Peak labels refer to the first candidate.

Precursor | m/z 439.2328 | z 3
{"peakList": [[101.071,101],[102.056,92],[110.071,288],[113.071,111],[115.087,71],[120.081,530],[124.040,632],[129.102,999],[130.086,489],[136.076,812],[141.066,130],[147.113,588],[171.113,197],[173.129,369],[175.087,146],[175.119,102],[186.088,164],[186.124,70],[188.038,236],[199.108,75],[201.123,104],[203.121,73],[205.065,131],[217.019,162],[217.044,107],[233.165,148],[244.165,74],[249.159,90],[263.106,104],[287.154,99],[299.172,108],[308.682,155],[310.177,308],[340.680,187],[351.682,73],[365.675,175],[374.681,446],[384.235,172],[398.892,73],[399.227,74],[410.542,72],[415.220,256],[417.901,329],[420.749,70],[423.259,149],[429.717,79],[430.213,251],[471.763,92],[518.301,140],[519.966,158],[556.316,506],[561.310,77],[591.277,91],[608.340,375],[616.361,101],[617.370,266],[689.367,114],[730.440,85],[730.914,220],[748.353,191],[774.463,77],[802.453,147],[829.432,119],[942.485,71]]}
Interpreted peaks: 147.113 is y1 +K; 310.177 is y2 +Y; 423.259 is y3 +L; 608.340 is y5 +GQ; 556.316 is y9 2+; 205.065 is b2 +GM[+15.9949]; 129.102 is y1-H2O; 130.086 is y1-NH3; 141.066 is b2-CH4SO; 829.432 is b8-CH4SO; 417.901 is prec-CH4SO 3+; 299.172 is internal GQL; 101.071 is imm. Q; 120.081 is imm. F; 136.076 is imm. Y
Call: GM[+15.9949]FRTVGQLYK
How sure: 0.99
Chemical formula: C59H94N16O16S
Share of listed intensity explained: 43%
Backbone bonds with an ion: 5 of 10
Residues the ladder does not order: G1-M2, F3-V6, G7-Q8

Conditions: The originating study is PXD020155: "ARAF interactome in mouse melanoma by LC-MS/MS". Sample source (organism): Mus musculus. Experimental condition: strain: NRAS-mutated mouse melanoma cells; material: cultured melanoma cells; medium: HAM F-12 with 10% fetal bovine serum; extract: anti-ARAF immunoprecipitation, on-bead tryptic digest. enzyme=trypsin. MS2 spectra: HCD, acquired on Q Exactive HF-X.